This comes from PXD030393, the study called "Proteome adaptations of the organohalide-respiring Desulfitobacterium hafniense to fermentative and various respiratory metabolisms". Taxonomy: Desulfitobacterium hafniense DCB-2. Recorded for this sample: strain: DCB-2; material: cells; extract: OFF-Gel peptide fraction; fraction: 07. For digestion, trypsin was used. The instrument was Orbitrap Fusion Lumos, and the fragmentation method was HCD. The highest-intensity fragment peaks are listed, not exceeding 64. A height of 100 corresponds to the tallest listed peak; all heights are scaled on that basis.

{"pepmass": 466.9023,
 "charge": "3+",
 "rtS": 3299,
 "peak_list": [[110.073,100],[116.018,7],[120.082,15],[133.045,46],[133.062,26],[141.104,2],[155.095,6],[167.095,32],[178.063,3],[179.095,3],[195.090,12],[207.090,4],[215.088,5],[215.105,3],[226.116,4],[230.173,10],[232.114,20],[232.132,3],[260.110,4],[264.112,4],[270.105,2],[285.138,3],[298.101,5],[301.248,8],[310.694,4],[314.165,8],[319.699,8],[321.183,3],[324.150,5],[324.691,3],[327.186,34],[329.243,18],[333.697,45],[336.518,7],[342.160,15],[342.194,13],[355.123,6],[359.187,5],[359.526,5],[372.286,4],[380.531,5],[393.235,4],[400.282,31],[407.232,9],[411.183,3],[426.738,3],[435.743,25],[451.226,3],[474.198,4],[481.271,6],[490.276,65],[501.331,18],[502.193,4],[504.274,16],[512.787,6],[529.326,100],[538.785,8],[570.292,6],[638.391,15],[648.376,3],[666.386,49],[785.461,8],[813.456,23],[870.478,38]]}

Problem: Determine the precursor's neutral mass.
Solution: The m/z less the proton mass (1.00728), all multiplied by 3, is 1397.685 Da.

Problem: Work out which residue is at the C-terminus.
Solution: Asparagine, symbol N.

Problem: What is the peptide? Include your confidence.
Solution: [+229.1629]-VAEHFGHC[+57.0215]VN
Probability: 99%

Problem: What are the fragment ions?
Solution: 110.07 [immonium H], 120.08 [immonium F], 133.05 [immonium C(cam)], 133.06 [y1], 167.10 [int(GH-CO)], 195.09 [int(GH)], 215.11 [y2-NH3], 230.17 [whole tag], 232.11 [int(C[+57.0215]V-CO)], 232.13 [y2], 260.11 [int(C[+57.0215]V)], 270.11 [int(HC[+57.0215]-CO)], 285.14 [int(HF)], 298.10 [int(HC[+57.0215])], 301.25 [a1], 324.69 [b4-H2O 2+], 329.24 [b1], 333.70 [b4 2+], 342.16 [int(HFG)], 355.12 [int(GHC[+57.0215])], 372.29 [a2], 400.28 [b2], 407.23 [b5 2+], 426.74 [b6-H2O 2+], 435.74 [b6 2+], 501.33 [a3], 502.19 [int(FGHC[+57.0215])], 504.27 [b7 2+], 529.33 [b3], 638.39 [a4], 648.38 [b4-H2O], 666.39 [b4], 785.46 [a5], 813.46 [b5], 870.48 [b6]